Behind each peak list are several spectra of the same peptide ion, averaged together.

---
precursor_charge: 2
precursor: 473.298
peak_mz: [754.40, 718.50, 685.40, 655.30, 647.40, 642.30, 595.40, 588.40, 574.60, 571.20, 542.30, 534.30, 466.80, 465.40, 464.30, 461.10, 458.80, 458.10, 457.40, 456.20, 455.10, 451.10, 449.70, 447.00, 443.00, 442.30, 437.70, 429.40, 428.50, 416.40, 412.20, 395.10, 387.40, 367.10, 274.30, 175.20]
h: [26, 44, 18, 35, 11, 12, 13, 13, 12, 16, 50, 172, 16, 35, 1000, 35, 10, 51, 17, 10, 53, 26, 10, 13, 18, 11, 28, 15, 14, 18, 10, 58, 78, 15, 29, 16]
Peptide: QVALFLVR
Estimated confidence: confident
Molecular formula: C45H76N12O10
Cleavages seen: 4 of 7
From protein: Condensin complex subunit 1 (cnd1, O94679)
Residues: 289-296
Protein's organism: Schizosaccharomyces pombe
Residues the ladder does not order: Q1-V2, A3-L4, V7-R8
Labelled peaks: precursor-H2O 2+ at 464.30 | y4 at 534.30 | y3 at 387.40 | b5-NH3 at 542.30 | y6 at 718.50 | b6-NH3 at 655.30 | y2 at 274.30 | b7-NH3 at 754.40

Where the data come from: Taxonomy: Schizosaccharomyces pombe. Fragmentation = CID. MS2 resolution: low (0.5 m/z tolerance).